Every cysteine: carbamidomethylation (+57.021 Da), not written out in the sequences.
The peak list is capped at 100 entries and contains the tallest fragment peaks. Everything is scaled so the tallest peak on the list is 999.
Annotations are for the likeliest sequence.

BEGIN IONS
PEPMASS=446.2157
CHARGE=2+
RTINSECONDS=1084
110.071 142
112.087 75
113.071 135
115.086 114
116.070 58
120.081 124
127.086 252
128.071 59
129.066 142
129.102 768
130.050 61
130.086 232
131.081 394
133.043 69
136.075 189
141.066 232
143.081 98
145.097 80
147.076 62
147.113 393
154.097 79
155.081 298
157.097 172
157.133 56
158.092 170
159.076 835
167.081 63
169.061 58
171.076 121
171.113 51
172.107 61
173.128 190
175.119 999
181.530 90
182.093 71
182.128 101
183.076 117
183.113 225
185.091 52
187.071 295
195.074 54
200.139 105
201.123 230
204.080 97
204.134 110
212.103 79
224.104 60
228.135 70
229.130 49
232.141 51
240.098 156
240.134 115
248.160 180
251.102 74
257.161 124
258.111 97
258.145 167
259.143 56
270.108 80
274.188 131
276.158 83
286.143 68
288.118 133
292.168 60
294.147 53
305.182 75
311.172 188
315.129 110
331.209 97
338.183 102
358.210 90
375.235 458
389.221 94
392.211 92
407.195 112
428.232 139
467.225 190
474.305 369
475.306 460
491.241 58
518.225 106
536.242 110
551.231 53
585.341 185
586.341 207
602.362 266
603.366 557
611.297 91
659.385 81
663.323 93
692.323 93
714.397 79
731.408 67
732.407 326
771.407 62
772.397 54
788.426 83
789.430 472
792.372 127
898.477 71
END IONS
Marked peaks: 129.102: y1-H2O, 147.113: y1, 130.086: y1-NH3, 467.225: b5-H2O, 258.145: y2-H2O, 240.098: b3-NH3, 183.076: b2-NH3, 407.195: y3, 536.242: y4, 518.225: y4-H2O, 338.183: b4-H2O, 692.323: y6, 276.158: y2, 182.093: b2-H2O, 172.107: a2, 229.130: a3
Best match: QAGVEMEK, strong
Formula: C36H62N10O14S
Calculated mass: 890.4168 Da
Share of listed intensity explained: 17%
Bonds covered: 5 of 7
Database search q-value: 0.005
Residues whose order the peaks leave open: Q1-A2, G3-V4
Another precursor seems to contribute: TGEQVTVR, charge 2, m/z 445.24; its peaks: 159.076: b2, 175.119: y1, 274.188: y2, 288.118: b3, 375.235: y3, 474.305: y4, 602.362: y5, 731.408: y6, 788.426: y7

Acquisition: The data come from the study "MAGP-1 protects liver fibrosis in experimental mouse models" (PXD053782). Sampled organism(s): Mus musculus. Conditions of this sample: material: liver extracellular matrix scaffold; genotype: wild type (Mfap2+/+ littermate); treatment: carbon tetrachloride (CCl4) injection; time: 8 weeks of CCl4; extract: decellularized insoluble matrix, in-solution digest. The enzyme used for digestion was trypsin. Run on LTQ Orbitrap Elite, fragmented with HCD.